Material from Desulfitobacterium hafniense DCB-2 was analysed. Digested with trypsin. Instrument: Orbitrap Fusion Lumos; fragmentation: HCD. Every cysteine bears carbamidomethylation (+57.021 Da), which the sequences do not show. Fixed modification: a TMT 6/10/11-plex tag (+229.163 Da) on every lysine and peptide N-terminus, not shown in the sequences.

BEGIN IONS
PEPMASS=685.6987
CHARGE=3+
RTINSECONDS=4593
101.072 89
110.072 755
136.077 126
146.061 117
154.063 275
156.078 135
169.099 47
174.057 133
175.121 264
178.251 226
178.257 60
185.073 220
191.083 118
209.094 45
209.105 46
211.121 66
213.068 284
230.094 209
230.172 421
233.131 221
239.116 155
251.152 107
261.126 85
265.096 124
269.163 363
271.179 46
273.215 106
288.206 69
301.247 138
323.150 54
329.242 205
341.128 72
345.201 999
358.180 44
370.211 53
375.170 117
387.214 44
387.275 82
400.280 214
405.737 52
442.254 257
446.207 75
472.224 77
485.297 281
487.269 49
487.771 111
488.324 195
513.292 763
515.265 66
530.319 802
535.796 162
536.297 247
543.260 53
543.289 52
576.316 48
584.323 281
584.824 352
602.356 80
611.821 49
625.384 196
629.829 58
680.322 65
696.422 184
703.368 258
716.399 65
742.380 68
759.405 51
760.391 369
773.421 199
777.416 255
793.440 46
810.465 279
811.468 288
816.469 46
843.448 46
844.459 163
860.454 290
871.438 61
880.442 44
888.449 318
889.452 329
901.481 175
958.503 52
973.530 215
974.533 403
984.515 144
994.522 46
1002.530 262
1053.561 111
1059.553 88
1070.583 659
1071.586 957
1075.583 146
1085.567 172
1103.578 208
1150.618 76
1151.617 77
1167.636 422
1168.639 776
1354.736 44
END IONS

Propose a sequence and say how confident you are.
#1 DPAW[+3.9949]GQPPYNAHTVLR (90%)

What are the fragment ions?
101.07 Q immonium
110.07 H immonium
136.08 Y immonium
175.12 y1
230.17 intact tag
271.18 y2-NH3
288.21 y2
323.15 internal NAH
345.20 b1
358.18 internal PPY
375.17 internal PYN
387.28 y3
405.74 y7++
442.25 b2
446.21 internal PYNA
472.22 internal PPYN
485.30 a3
487.27 y8++
488.32 y4
513.29 b3
535.80 y9++
543.26 internal PPYNA
584.32 y10++
584.82 y10++ iso1
625.38 y5
680.32 internal PPYNAH
696.42 y6
703.37 b4
742.38 b5-H2O
760.39 b5
793.44 y7-NH3
810.47 y7
811.47 y7 iso1
860.45 a6
888.45 b6
889.45 b6 iso1
973.53 y8
1053.56 y9-NH3
1070.58 y9
1150.62 y10-NH3
1151.62 y10-NH3 iso1
1167.64 y10

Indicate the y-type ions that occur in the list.
y1, y2, y3, y4, y5, y6, y7, y8, y9 and y10.

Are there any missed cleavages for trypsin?
No missed cleavages.